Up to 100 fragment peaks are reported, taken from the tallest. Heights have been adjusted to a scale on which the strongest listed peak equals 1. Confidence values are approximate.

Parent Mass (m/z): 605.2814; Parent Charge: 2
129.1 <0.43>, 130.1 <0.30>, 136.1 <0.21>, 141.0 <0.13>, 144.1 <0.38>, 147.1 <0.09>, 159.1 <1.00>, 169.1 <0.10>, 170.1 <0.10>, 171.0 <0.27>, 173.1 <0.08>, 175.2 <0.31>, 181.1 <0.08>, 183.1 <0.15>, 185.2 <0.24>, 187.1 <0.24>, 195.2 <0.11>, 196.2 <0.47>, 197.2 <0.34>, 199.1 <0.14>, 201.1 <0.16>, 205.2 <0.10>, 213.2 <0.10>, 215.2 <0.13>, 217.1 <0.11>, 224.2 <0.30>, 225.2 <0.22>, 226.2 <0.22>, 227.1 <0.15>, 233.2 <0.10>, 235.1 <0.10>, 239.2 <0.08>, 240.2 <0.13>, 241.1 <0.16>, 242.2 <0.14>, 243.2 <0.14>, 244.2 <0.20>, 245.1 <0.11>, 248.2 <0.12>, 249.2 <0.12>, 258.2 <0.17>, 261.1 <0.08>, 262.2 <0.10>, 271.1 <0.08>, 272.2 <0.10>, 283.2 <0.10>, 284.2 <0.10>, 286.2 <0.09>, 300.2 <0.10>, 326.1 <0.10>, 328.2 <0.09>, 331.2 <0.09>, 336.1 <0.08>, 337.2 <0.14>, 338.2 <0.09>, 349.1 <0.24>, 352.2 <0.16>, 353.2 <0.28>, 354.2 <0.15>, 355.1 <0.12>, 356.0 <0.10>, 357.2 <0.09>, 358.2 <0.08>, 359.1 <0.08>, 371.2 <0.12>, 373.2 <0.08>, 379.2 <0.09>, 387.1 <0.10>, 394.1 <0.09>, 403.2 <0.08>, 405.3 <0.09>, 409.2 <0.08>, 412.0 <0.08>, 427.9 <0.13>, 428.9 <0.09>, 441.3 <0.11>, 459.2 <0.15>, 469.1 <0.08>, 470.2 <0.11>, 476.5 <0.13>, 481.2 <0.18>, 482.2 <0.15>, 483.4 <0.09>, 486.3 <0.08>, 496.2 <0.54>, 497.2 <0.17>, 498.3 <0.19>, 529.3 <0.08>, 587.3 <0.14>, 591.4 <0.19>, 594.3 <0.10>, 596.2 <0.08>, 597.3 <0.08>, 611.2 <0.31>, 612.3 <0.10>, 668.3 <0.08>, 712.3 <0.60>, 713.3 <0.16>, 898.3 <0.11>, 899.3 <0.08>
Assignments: 175.2: y1 +R | 262.2: y2 +S | 349.1: y3 +S | 496.2: y4 +F | 611.2: y5 +D | 712.3: y6 +T | 898.3: y7 +W | 199.1: b2 +(-nh3)-QS | 331.2: y3-H2O | 181.1: b2-H2O | 481.2: b4-NH3 | 171.0: a2 | 284.2: a3 | 470.2: a4 | 596.2: precursor-H2O²⁺ | 159.1: immonium W | 497.2: y4+i | 612.3: y5+i | 713.3: y6+i | 899.3: y7+i
Candidate: (-nh3)-QSIWTDFSSR
Certainty: confident, 99%
Mass error: +1.7 ppm | Intensity explained: 30% | Bond coverage: 8 of 9 | Protein: Long-chain fatty acid transport protein 4 (Slc27a4, Q91VE0) | Location: 365-374 | Organism: Mus musculus | Measured neutral mass: 1208.548 Da

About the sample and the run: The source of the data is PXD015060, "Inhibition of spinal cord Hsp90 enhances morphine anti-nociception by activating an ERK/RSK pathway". Taxonomy: Mus musculus. Sample conditions: material: spinal cord lysate; extract: SDS-PAGE gel slice, in-gel trypsin digest. Mass spectrometer used: Orbitrap Fusion Lumos. Fragment tolerance: 0.5 m/z.